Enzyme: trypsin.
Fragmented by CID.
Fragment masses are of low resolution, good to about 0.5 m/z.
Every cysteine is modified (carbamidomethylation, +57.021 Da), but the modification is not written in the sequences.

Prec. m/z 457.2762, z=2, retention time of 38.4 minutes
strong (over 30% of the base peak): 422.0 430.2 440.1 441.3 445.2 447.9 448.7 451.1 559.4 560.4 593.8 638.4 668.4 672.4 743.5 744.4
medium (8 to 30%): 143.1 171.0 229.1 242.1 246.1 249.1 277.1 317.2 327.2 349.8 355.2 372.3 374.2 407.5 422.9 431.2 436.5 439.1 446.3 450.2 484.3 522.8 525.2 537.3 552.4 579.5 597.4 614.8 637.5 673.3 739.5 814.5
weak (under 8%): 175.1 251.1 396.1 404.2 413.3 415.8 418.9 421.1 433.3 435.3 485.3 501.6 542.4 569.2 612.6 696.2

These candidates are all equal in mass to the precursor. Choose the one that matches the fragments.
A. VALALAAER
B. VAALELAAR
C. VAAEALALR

Pick B, VAALELAAR. The b and y ions that match come to 10 for A, 17 for B and 9 for C.

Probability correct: 0.99
Ions assigned: 559.4 [y5+], 743.5 [y7+], 430.2 [y4+], 560.4 [y5+ isotope], 744.4 [y7+ isotope], 672.4 [y6+], 668.4 [b7+], 317.2 [y3+], 171.0 [b2+], 355.2 [b4+], 597.4 [b6+], 246.1 [y2+], 484.3 [b5+], 242.1 [b3+], 372.3 [y7++], 673.3 [y6+ isotope], 431.2 [y4+ isotope], 229.1 [y2-NH3+], 143.1 [a2+], 814.5 [y8+], 739.5 [b8+], 413.3 [y4-NH3+], 542.4 [y5-NH3+], 175.1 [y1+], 485.3 [b5+ isotope]